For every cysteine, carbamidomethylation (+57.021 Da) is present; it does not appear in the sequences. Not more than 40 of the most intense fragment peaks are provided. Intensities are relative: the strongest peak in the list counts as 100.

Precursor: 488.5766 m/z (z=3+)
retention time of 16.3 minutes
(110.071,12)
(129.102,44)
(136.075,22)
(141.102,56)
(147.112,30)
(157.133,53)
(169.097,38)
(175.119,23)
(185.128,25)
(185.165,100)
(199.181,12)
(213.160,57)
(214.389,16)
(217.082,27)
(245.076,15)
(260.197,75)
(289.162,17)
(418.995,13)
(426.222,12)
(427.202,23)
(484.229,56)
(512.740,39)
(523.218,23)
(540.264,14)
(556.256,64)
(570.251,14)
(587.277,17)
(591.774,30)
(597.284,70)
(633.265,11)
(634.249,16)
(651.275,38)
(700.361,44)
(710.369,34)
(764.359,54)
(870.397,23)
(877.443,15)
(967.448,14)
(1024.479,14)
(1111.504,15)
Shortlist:
  LAPASGPCLGNHNR	99%
Error: -1.3 ppm | Backbone bonds with an ion: 12 of 13 | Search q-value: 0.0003
Peak identities:
(110.071,12) (H immonium)
(129.102,44) (?)
(136.075,22) (?)
(141.102,56) (internal-AP-CO)
(147.112,30) (?)
(157.133,53) (a2)
(169.097,38) (internal-AP)
(175.119,23) (y1)
(185.128,25) (b2)
(185.165,100) (?)
(199.181,12) (?)
(213.160,57) (?)
(214.389,16) (?)
(217.082,27) (?)
(245.076,15) (?)
(260.197,75) (?)
(289.162,17) (y2)
(418.995,13) (?)
(426.222,12) (y3)
(427.202,23) (y12³⁺)
(484.229,56) (y8²⁺)
(512.740,39) (y9²⁺)
(523.218,23) (?)
(540.264,14) (y4)
(556.256,64) (y10²⁺)
(570.251,14) (?)
(587.277,17) (?)
(591.774,30) (y11²⁺)
(597.284,70) (y5)
(633.265,11) (?)
(634.249,16) (?)
(651.275,38) (?)
(700.361,44) (?)
(710.369,34) (y6)
(764.359,54) (?)
(870.397,23) (y7)
(877.443,15) (?)
(967.448,14) (y8)
(1024.479,14) (y9)
(1111.504,15) (y10)

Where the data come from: Sampled organism(s): Xenopus laevis. Stage NF60 calvaria cleaned with collagenase/trypsin and dried, chondroitinase-treated, then extracted sequentially with 4 M guanidine (E1) and 0.5 M EDTA (E2). SP3 cleanup and trypsin digestion, reversed-phase nanoLC on UltiMate 3000 with Q Exactive HF-X, HCD. The sample: material: calvaria bone (frontoparietal); time: stage NF60 (metamorphic tadpole). The protease used was trypsin. The instrument in this experiment was Q Exactive HF-X; ions were fragmented by HCD.